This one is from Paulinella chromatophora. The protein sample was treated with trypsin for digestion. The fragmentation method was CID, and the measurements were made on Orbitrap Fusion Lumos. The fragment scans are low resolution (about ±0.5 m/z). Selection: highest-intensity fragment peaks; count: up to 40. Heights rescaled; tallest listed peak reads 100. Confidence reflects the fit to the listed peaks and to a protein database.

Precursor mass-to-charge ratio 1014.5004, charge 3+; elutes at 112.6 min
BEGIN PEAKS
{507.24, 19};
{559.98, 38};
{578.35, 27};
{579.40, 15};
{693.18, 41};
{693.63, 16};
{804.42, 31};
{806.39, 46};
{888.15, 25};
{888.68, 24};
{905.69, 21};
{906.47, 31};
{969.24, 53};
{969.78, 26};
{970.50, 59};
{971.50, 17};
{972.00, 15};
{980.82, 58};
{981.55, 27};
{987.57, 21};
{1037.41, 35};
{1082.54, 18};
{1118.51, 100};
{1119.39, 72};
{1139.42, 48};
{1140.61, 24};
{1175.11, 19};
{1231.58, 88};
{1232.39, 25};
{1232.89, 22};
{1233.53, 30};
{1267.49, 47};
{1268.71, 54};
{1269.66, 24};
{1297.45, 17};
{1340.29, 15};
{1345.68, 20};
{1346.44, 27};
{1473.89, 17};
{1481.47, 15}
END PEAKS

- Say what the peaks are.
  y(5) (507.24) | y(6) +A (578.35) | y(7) +D (693.18) | y(8) +L (806.39) | y(9) +Y (969.24) | y(10) +L (1082.54) | y(11) +G (1139.42) | y(12) +Q (1267.49) | y(14) +DV (1481.47) | b(5) (804.42) | b(9) (1231.58) | b(10) +N (1345.68) | b(11) +Q (1473.89) | b(14)^2 +SDV (888.15) | b(16)^2 +QG (980.82) | b(17)^2 +L (1037.41) | b(19)^2 +YL (1175.11) | b(20)^2 +D (1232.89) | b(23)^2 +AGS (1340.29) | y(17)^2 or b(6) (905.69) | b(8) or b(18)^2 (1118.51) | y(11) 13C (1140.61) | b(9) 13C (1232.39)

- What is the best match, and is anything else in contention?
  [TMT6plex]-M[Oxidation]QDAITNVINQSDVQGLYLDAGSMGR, probability 0.99

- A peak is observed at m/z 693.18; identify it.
  The identity of the m/z 693.18 peak is y(7): the last 7 residues (DAGSMGR), charge 1+.

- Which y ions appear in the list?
  y5, y6, y7, y8, y9, y10, y11, y12 and y14.

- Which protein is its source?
  Allophycocyanin, beta subunit (apcB, B1X3X6), residues 1 to 26; it is shared, with other genes numbering 1.

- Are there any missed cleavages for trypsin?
  Missed cleavages: none.